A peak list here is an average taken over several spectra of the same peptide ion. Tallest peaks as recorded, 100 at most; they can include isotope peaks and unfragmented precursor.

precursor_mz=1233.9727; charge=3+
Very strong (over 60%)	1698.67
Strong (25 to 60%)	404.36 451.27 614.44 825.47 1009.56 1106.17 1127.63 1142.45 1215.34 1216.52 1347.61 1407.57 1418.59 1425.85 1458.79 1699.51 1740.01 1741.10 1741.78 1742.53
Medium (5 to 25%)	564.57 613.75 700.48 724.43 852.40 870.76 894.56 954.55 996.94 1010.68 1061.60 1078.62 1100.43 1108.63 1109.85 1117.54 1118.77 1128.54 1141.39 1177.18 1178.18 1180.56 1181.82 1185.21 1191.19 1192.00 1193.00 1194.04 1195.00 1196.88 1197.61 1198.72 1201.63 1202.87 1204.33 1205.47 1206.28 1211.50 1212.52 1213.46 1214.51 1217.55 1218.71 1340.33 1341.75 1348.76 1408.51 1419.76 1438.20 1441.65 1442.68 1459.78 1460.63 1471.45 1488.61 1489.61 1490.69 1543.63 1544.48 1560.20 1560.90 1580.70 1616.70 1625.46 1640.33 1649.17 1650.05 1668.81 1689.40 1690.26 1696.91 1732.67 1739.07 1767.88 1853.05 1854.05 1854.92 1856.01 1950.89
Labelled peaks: [(451.27, "y1"), (724.43, "y3"), (825.47, "y4"), (954.55, "y5"), (1117.54, "y6"), (1347.61, "y8"), (1418.59, "y9"), (1489.61, "y10"), (404.36, "b1"), (614.44, "b3"), (1078.62, "b8"), (1425.85, "b11"), (1740.01, "b14"), (870.76, "b14++"), (1853.05, "b15"), (1106.17, "b19++"), (1177.18, "b21++"), (1625.46, "b28++"), (1061.60, "b8-NH3 or b18-H2O++"), (1543.63, "y26++ or y11-NH3"), (1348.76, "y8 iso1"), (1419.76, "y9 iso1"), (1490.69, "y10 iso1"), (1741.10, "b14 iso1"), (1854.05, "b15 iso1")]
Assignment: [+304.2054]-VPIPPGNVYAINEALSAEAAADDYETC[+57.0215]LK[+304.2054], probability 0.99
PTMs: an iTRAQ 8-plex tag on the N-terminus, carbamidomethylation on C27 and an iTRAQ 8-plex tag on K29 | Theoretical neutral mass: 3698.8963 Da | Intensity explained: 32% | Cleavages seen: 14 of 28

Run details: The sample analysed here came from Arabidopsis thaliana. Fragmentation technique: CID. Fragments were measured at unit resolution, so match them within 0.5 m/z.